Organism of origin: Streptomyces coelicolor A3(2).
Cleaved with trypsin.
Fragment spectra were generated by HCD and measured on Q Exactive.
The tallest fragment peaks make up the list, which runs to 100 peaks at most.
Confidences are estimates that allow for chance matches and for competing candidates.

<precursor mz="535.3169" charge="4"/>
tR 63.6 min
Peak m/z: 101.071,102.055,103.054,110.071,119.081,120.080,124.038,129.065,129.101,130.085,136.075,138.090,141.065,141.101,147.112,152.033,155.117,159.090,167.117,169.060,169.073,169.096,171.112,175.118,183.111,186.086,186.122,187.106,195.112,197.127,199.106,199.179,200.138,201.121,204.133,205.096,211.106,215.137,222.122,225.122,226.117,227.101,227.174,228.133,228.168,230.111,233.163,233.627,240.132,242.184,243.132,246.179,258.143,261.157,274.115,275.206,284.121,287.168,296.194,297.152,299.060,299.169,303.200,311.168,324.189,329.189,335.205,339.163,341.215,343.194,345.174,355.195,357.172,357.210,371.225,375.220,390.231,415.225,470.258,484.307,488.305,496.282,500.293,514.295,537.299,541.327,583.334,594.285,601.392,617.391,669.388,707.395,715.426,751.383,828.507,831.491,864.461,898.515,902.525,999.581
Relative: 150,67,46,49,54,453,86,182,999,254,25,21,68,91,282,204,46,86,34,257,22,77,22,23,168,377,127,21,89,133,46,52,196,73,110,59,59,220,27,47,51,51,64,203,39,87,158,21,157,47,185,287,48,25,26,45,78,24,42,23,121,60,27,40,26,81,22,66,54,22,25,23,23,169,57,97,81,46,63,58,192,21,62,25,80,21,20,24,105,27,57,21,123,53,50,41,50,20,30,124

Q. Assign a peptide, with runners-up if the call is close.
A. GQLEKLTGKQVQLNILEVK, high, 99%

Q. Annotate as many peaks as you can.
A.
y1-H2O	129.10
b2	186.09
y2	246.18
y1	147.11
b2-NH3	169.06
y1-NH3	130.09
y4	488.31
y3-H2O	357.21
Imm-Q	101.07
y6	715.43
y5	601.39
y3	375.22
Imm-E	102.06
internal NILE	470.26
b3	299.17
internal LEKL	484.31
internal LEK	371.23
b6	669.39
internal VQL	341.22
y7	828.51
internal TGKQ	415.23
y2-H2O	228.17
internal TGK	287.17
b11-NH3++	583.33

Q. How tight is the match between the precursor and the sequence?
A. The calculated m/z equals 535.3190; accordingly, the error equals -4.0 ppm.

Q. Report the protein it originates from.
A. Small ribosomal subunit protein uS3 (rpsC, Q9L0D4), residues 88 to 106.

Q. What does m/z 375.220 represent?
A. That's y3 at m/z 375.220, in other words the last 3 residues (EVK), charge 1+.

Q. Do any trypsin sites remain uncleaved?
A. Yes, 2; the enzyme did not cut after K5 and K9.